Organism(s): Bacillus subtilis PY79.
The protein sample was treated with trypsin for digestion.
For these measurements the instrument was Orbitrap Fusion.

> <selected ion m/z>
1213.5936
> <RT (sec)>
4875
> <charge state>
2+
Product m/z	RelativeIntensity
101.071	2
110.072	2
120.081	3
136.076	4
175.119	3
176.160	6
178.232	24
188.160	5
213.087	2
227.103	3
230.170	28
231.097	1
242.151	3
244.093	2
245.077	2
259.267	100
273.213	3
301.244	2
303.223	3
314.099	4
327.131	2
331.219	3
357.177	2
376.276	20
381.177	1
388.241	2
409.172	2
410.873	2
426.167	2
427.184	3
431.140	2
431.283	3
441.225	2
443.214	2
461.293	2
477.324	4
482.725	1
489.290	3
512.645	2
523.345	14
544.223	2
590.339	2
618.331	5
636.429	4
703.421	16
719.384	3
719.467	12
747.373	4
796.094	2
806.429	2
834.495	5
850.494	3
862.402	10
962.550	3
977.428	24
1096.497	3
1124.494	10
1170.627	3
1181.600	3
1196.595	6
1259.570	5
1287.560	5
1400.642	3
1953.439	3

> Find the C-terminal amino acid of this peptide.
It is lysine (K).

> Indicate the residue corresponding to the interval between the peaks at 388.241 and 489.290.
A residue mass of 101.048, that of threonine (T), matches the observed gap of 101.049.

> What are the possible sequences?
* [+229.1629]-TGTEEDDFYLQDM[+15.9949]IFK[+229.1629] (confident)

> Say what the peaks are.
101.071 = Imm-Q, 120.081 = Imm-F, 136.076 = Imm-Y, 230.170 = whole tag, 303.223 = a1, 331.219 = b1, 357.177 = internal-LQD, 376.276 = y1, 388.241 = b2, 426.167 = internal-DFY, 461.293 = a3, 489.290 = b3, 523.345 = y2, 590.339 = a4, 618.331 = b4, 636.429 = y3, 719.384 = a5, 719.467 = y4-CH4SO, 747.373 = b5, 834.495 = y5-CH4SO, 862.402 = b6, 962.550 = y6-CH4SO, 977.428 = b7, 1096.497 = a8, 1124.494 = b8, 1181.600 = prec-CH4SO++, 1259.570 = a9, 1287.560 = b9, 1400.642 = b10

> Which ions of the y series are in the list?
y1, y2 and y3.